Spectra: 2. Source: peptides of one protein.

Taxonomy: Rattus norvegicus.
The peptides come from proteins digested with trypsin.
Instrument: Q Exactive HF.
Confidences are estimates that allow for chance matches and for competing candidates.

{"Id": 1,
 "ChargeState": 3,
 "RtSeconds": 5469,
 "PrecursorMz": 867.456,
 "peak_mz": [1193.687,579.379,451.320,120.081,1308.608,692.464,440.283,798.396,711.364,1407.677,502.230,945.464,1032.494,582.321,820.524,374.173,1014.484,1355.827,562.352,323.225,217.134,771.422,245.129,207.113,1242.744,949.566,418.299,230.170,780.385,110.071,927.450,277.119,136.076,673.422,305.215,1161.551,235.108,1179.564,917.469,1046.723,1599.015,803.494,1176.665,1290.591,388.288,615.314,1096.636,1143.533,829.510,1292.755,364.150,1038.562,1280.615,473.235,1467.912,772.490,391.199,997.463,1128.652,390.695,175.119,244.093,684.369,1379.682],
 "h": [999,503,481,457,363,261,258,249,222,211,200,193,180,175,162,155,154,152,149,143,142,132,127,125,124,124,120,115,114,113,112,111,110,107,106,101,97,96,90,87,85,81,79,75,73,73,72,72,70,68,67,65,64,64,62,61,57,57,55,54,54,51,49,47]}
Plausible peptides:
1. [TMTpro]-YNESFSFEVPFEQIQK[TMTpro]	99%
What each peak is:
m/z 451.320: y1
m/z 579.379: y2
m/z 692.464: y3
m/z 820.524: y4
m/z 949.566: y5
m/z 1096.636: y6
m/z 1193.687: y7
m/z 1292.755: y8
m/z 582.321: b2
m/z 711.364: b3
m/z 798.396: b4
m/z 945.464: b5
m/z 1032.494: b6
m/z 1179.564: b7
m/z 1308.608: b8
m/z 1407.677: b9
m/z 562.352: y2-NH3
m/z 803.494: y4-NH3
m/z 1176.665: y7-NH3
m/z 780.385: b4-H2O
m/z 927.450: b5-H2O
m/z 1014.484: b6-H2O
m/z 1161.551: b7-H2O
m/z 1290.591: b8-H2O
m/z 440.283: a1
m/z 917.469: a5
m/z 1280.615: a8
m/z 1379.682: a9
m/z 207.113: int SF-CO
m/z 217.134: int PF-CO
m/z 235.108: int SF
m/z 244.093: int NE
m/z 245.129: int PF
m/z 277.119: int FE
m/z 364.150: int ESF
m/z 374.173: int PFE
m/z 502.230: int PFEQ
m/z 615.314: int PFEQI
m/z 120.081: imm(F)
m/z 136.076: imm(Y)
m/z 305.215: tag ion

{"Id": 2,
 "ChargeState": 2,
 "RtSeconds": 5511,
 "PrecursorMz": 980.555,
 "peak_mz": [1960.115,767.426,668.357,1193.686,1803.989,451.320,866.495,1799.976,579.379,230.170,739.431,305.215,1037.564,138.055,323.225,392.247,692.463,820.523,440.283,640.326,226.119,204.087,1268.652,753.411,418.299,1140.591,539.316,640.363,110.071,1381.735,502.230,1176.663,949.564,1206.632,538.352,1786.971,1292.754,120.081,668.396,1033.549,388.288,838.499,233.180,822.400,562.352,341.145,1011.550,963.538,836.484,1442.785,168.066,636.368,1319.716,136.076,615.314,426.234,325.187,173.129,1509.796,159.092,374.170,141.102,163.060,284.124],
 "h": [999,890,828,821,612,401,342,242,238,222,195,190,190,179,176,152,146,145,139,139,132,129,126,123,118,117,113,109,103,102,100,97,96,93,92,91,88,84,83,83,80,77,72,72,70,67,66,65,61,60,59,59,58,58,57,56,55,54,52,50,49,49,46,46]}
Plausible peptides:
1. [TMTpro]-SFEVPFEQIQK[TMTpro]	99%
What each peak is:
m/z 451.320: y1
m/z 579.379: y2
m/z 692.463: y3
m/z 820.523: y4
m/z 949.564: y5
m/z 1193.686: y7
m/z 1292.754: y8
m/z 392.247: b1
m/z 539.316: b2
m/z 668.357: b3
m/z 767.426: b4
m/z 1011.550: b6
m/z 1140.591: b7
m/z 1268.652: b8
m/z 1381.735: b9
m/z 1509.796: b10
m/z 562.352: y2-NH3
m/z 1176.663: y7-NH3
m/z 640.363: a3
m/z 739.431: a4
m/z 1960.115: prec
m/z 374.170: int PFE
m/z 502.230: int PFEQ
m/z 615.314: int PFEQI
m/z 120.081: imm(F)
m/z 305.215: tag ion

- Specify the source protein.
  Synaptotagmin-1 (Syt1, P21707).

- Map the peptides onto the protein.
  YNESFSFEVPFEQIQK (339-354), SFEVPFEQIQK (344-354).

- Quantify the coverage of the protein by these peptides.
  4% (16 of 421 residues).